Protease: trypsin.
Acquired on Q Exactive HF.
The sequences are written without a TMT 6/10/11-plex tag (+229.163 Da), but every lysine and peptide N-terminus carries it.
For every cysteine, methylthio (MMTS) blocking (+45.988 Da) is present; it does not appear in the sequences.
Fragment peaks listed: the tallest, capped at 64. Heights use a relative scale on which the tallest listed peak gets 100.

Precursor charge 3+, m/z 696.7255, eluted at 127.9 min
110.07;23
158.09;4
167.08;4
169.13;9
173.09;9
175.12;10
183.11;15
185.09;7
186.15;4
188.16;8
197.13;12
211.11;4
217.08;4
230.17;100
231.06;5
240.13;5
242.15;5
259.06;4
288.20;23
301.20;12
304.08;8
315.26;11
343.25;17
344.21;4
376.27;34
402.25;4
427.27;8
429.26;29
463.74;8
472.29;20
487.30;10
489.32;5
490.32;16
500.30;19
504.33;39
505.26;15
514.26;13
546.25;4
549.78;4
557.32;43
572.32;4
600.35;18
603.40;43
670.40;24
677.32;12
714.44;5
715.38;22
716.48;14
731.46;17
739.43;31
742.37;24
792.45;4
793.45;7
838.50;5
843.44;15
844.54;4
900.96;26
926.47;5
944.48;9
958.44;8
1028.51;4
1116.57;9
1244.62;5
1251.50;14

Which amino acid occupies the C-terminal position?
The residue is lysine (K).

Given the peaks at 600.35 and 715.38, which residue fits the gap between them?
Difference 115.03, in line with aspartate (D) (residue mass 115.03).

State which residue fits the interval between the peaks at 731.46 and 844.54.
Between the peaks lies a gap of 113.08, matching leucine or isoleucine (L/I), for which the residue mass is 113.08.

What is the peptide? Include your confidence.
LEQDQTTAQLQVQK
Confidence: high
Alternative assignments: none found

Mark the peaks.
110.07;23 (?)
158.09;4 (?)
167.08;4 (?)
169.13;9 (?)
173.09;9 (?)
175.12;10 (?)
183.11;15 (?)
185.09;7 (?)
186.15;4 (?)
188.16;8 (?)
197.13;12 (?)
211.11;4 (?)
217.08;4 (?)
230.17;100 (tag ion)
231.06;5 (?)
240.13;5 (?)
242.15;5 (?)
259.06;4 (?)
288.20;23 (?)
301.20;12 (?)
304.08;8 (?)
315.26;11 (a1)
343.25;17 (b1)
344.21;4 (?)
376.27;34 (y1)
402.25;4 (?)
427.27;8 (?)
429.26;29 (?)
463.74;8 (?)
472.29;20 (b2)
487.30;10 (y2-NH3)
489.32;5 (?)
490.32;16 (?)
500.30;19 (?)
504.33;39 (y2)
505.26;15 (?)
514.26;13 (?)
546.25;4 (?)
549.78;4 (?)
557.32;43 (?)
572.32;4 (?)
600.35;18 (b3)
603.40;43 (y3)
670.40;24 (?)
677.32;12 (?)
714.44;5 (y4-NH3)
715.38;22 (b4)
716.48;14 (?)
731.46;17 (y4)
739.43;31 (?)
742.37;24 (?)
792.45;4 (?)
793.45;7 (?)
838.50;5 (?)
843.44;15 (b5)
844.54;4 (y5)
900.96;26 (?)
926.47;5 (b6-H2O)
944.48;9 (b6)
958.44;8 (?)
1028.51;4 (?)
1116.57;9 (b8)
1244.62;5 (b9)
1251.50;14 (?)

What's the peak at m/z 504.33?
Assignment for m/z 504.33: y2, i.e. the last 2 residues (QK), charge 1+.

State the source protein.
Microtubule-actin cross-linking factor 1, isoforms 6/7 (Macf1, Q69ZZ9, Mus musculus), residues 1624 to 1637 (shared; other genes: 1).

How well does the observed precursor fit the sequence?
A theoretical m/z of 696.7282 puts the error at -3.9 ppm.

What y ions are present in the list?
y1, y2, y3, y4 and y5.